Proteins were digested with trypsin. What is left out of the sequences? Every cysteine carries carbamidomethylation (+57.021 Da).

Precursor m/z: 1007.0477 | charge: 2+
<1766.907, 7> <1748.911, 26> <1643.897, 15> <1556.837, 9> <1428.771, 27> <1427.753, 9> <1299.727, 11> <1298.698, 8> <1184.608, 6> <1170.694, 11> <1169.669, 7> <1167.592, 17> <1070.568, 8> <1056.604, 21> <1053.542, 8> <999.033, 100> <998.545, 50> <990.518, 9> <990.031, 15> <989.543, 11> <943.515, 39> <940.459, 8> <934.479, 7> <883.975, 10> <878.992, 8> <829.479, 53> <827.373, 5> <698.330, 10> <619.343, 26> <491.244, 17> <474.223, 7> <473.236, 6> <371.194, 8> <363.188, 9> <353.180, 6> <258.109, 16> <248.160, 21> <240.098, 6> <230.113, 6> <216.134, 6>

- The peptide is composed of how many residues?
  17 residues in total.

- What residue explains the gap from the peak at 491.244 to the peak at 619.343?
  A difference of 128.099 is observed; it matches lysine (K), residue mass 128.095.

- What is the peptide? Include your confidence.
  QEISKEELLNPIKQDTK
Probability: 99%

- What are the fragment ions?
  216.134 [int SK]; 230.113 [a2]; 240.098 [b2-H2O]; 248.160 [y2]; 258.109 [b2]; 353.180 [b3-H2O]; 363.188 [y3]; 371.194 [b3]; 473.236 [y4-H2O]; 474.223 [y4-NH3]; 491.244 [y4]; 619.343 [y5]; 698.330 [b6-NH3]; 827.373 [b7-NH3]; 829.479 [y7]; 940.459 [b8-NH3]; 943.515 [y8]; 998.545 [parent-NH3²⁺]; 1053.542 [b9-NH3]; 1056.604 [y9]; 1070.568 [b9]; 1167.592 [b10-NH3]; 1169.669 [y10]; 1184.608 [b10]; 1427.753 [y12]; 1748.911 [b15-NH3]

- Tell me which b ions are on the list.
  b2, b3, b9 and b10.

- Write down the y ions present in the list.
  y2, y3, y4, y5, y7, y8, y9, y10 and y12.

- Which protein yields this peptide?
  Inorganic pyrophosphatase (SMACR_00229, A0A8S9A903), residues 149 to 165.